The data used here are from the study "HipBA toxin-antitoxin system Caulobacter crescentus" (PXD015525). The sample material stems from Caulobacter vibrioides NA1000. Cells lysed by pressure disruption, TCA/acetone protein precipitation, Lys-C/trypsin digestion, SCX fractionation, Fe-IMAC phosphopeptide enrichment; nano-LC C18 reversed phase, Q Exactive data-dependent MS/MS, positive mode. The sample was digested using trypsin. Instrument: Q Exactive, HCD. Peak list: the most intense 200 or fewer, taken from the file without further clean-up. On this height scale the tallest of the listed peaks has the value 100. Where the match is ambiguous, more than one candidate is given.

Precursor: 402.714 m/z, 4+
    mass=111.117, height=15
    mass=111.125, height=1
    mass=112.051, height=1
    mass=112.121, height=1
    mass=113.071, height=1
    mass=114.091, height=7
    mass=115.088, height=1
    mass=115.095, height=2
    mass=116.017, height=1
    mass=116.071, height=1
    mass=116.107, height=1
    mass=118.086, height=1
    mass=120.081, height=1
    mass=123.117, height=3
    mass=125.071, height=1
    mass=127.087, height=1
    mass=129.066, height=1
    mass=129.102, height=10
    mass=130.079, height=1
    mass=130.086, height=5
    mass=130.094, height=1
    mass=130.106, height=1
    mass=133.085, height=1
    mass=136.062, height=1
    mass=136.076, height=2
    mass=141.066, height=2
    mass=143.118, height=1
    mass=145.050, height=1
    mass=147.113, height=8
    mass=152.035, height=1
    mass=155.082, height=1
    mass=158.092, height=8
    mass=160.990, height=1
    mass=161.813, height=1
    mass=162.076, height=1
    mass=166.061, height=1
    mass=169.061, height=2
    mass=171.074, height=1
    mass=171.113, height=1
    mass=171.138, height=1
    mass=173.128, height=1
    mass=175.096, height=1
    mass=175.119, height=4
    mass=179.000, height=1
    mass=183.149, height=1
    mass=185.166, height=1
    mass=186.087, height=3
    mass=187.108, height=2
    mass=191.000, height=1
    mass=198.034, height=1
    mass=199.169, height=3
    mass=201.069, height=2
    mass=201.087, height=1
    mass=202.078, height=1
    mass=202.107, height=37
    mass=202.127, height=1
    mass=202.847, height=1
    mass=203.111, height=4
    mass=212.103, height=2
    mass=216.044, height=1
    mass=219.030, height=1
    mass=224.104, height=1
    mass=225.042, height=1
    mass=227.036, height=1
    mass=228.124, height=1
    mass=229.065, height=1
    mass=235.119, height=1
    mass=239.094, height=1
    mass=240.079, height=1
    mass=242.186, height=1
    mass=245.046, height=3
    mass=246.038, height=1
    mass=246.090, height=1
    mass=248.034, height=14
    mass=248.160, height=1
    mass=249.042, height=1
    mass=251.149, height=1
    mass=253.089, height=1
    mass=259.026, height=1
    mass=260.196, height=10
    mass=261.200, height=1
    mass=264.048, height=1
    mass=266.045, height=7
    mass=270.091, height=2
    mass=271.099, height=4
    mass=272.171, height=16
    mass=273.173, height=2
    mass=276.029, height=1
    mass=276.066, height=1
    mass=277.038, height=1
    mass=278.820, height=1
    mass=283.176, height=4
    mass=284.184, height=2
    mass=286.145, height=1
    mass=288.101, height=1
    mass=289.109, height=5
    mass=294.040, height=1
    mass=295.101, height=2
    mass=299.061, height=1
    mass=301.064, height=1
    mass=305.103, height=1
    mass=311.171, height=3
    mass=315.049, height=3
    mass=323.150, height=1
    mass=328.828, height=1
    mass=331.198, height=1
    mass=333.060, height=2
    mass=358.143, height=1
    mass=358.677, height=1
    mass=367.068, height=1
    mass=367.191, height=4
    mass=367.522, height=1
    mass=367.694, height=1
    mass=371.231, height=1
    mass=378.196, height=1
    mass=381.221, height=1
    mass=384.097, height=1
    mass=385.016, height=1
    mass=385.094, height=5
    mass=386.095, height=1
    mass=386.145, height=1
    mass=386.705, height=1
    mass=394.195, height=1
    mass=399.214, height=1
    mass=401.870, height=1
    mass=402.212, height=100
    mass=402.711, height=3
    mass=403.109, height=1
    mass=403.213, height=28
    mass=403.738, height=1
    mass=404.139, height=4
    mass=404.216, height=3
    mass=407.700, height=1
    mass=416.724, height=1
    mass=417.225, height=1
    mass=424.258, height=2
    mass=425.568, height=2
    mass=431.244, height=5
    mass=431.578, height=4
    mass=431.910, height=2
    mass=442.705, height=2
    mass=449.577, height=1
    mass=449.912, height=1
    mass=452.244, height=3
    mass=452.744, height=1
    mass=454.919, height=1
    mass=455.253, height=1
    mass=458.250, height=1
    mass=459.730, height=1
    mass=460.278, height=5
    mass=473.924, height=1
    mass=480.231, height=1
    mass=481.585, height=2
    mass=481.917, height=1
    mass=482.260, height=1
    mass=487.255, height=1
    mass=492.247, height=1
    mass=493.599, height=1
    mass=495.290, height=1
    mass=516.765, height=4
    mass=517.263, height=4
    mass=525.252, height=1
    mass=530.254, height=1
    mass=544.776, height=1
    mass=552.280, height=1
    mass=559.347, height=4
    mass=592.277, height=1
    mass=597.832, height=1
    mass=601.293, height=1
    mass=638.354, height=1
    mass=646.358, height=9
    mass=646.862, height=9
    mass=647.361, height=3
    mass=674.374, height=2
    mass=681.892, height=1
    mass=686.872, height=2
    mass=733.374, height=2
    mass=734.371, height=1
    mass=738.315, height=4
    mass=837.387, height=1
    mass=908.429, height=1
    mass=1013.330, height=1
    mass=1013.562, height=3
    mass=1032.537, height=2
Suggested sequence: MNAPIRNHDVAELK
Confidence: high
Other possibilities: none found
Elemental formula: C68H114N22O21S | Share of listed intensity explained: 17% | Residues the ladder does not order: M1-N2, I5-N7, A11-E12
Fragment ions: 147.11 [y1+]; 260.20 [y2+]; 460.28 [y4+]; 559.35 [y5+]; 674.37 [y6+]; 597.83 [y10++]; 646.36 [y11++]; 431.24 [y11+++]; 454.92 [y12+++]; 246.09 [b2+]; 399.21 [b7++]; 525.25 [b9++]; 129.10 [y1-H2O+]; 130.09 [y1-NH3+]; 242.19 [y2-H2O+]; 371.23 [y3-H2O+]; 229.07 [b2-NH3+]; 601.29 [b11-H2O++]; 402.71 [p++++]; 261.20 [y2+ iso1]; 431.58 [y11+++ iso1]; 431.91 [y11+++ iso2]; 455.25 [y12+++ iso1]; 646.86 [y11++ iso1]; 647.36 [y11++ iso2]